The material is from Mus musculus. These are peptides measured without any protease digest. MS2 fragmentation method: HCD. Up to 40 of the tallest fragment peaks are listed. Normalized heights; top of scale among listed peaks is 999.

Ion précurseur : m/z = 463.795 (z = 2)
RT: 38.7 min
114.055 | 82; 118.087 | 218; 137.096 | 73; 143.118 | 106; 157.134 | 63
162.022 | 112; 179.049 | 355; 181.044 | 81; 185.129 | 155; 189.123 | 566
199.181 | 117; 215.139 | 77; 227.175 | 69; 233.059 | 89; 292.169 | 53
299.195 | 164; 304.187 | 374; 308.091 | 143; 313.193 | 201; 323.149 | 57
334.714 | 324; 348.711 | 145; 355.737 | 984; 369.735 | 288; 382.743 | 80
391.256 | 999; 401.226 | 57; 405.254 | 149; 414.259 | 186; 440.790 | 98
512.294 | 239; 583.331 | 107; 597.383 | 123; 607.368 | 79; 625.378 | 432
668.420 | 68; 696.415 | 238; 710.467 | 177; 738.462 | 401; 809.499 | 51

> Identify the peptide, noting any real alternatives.
[+42.0106]-AGRGKLIAV (firm)

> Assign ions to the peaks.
{"y1+": 118.09, "y2+": 189.12, "b1+": 114.06, "b5+": 512.29, "b6+": 625.38, "b6++": 313.19, "b7+": 738.46, "b7++": 369.74, "b8+": 809.50, "b8++": 405.25, "b6-H2O+": 607.37, "b6-H2O++": 304.19, "a6+": 597.38, "a7+": 710.47}